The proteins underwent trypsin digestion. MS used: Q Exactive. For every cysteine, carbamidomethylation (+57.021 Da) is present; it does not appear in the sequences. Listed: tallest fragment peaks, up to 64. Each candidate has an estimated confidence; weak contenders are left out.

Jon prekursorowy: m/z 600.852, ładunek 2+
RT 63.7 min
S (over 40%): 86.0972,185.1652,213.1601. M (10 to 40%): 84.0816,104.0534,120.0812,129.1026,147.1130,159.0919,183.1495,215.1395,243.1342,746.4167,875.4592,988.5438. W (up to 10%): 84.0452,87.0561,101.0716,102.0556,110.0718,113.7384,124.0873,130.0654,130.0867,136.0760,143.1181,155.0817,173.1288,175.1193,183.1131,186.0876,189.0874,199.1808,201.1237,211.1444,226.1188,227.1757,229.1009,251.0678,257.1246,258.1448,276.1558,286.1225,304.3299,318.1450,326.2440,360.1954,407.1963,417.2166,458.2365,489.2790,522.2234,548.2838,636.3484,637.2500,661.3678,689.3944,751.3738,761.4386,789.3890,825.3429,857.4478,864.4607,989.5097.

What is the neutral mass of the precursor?
1199.689 Da, obtained as 2 × (m/z − 1.00728).

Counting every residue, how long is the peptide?
A total of 11 residues.

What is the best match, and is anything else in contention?
#1 VLIEGSINSLR, 99%

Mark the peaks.
imm(E-H2O) (84.0452); imm(L/I) (86.0972); imm(N) (87.0561); imm(E) (102.0556); int. SI-CO (173.1288); y1 (175.1193); int. SI-H2O (183.1131); a2 (185.1652); int. LI-CO (199.1808); int. SI (201.1237); b2 (213.1601); int. IE-CO (215.1395); int. LI (227.1757); int. IE (243.1342); int. GSI (258.1448); b3 (326.2440); y4 (489.2790); y6 (689.3944); y7 (746.4167); y8-H2O (857.4478); y8 (875.4592); y9 (988.5438)

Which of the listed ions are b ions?
b2 and b3.

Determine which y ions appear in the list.
y1, y4, y6, y7, y8 and y9.